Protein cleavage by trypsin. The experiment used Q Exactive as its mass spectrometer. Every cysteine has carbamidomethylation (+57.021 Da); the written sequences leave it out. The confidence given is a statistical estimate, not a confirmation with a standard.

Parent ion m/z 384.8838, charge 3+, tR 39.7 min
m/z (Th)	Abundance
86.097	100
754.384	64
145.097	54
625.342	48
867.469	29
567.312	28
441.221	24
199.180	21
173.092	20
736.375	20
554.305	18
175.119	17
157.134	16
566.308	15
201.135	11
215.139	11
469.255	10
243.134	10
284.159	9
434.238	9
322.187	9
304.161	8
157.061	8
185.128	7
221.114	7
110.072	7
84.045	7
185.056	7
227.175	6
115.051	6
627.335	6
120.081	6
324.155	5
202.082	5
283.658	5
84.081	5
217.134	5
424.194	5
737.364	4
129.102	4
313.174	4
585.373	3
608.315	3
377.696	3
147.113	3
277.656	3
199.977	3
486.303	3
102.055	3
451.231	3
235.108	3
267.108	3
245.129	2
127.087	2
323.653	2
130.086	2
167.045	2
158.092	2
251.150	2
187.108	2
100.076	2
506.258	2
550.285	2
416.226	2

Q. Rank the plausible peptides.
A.
1. TAILEALHER	99%

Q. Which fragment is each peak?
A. y_1 (175.119); y_2 (304.161); y_3 (441.221); y_3++ (221.114); y_4 (554.305); y_4++ (277.656); y_5 (625.342); y_5++ (313.174); y_6 (754.384); y_6++ (377.696); y_7 (867.469); y_7++ (434.238); b_2 (173.092); y_1-NH3 (158.092); y_3-NH3 (424.194); y_5-NH3 (608.315); y_6-H2O (736.375); y_6-NH3 (737.364); a_2 (145.097); internal AI-CO (157.134); internal AI (185.128); internal IL-CO (199.180); internal LE-CO (215.139); internal IL (227.175); internal LE (243.134); internal LH (251.150); internal HE (267.108); internal ALH (322.187); internal EALH (451.231); E-H2O immonium (84.045); L/I immonium (86.097); E immonium (102.055); H immonium (110.072)

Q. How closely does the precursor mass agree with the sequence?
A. The calculated m/z comes out at 384.8839, for an error of -0.3 ppm.

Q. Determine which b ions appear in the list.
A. b2.

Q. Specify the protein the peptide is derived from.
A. PTS sugar transporter subunit IIA (fruA, A0A0B7GQS5, Treponema phagedenis), residues 43 to 52.